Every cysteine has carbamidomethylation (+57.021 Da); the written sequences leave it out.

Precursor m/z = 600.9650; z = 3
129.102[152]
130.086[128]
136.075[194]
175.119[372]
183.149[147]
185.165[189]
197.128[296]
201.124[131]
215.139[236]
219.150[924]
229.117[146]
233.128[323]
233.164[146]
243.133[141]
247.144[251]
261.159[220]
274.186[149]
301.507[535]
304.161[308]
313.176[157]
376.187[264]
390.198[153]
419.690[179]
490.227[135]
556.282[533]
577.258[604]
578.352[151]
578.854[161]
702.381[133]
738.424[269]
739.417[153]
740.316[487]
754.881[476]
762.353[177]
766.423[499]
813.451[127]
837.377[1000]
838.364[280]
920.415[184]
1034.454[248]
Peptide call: FVEIFLNTPYSGEER - 99%
Modified residues: none; Molecular formula: C83H121N19O26; Theoretical neutral mass: 1799.8730 Da; Share of listed intensity explained: 53%; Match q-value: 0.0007; Protein match: Ribose-5-phosphate isomerase B (OGH68_11975, A0ABY6I576); Species: Streptomyces peucetius; Precursor neutral mass: 1799.873 Da; Order not shown by the fragments: F1-V2, I4-T8, G12-E13
Peaks accounted for: y1 = 175.119; y2 = 304.161; y4 = 490.227; y5 = 577.258; y6 = 740.316; y7 = 837.377; b2 = 247.144; b3 = 376.187; y8-H2O = 920.415; y9-H2O = 1034.454; a2 = 219.150; internal VE-CO = 201.124; internal EI-CO = 215.139; internal VE = 229.117; internal IF-CO = 233.164; internal EI = 243.133; internal IF = 261.159; Imm-Y = 136.075

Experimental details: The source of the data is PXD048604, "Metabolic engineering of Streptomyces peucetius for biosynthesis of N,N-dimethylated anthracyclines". This one is from Streptomyces peucetius subsp. caesius. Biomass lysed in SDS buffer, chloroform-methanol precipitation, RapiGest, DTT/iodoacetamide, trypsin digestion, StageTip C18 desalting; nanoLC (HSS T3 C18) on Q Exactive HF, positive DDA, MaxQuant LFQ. Digestion: trypsin. Tandem mass spectra were obtained on Q Exactive HF by means of HCD fragmentation.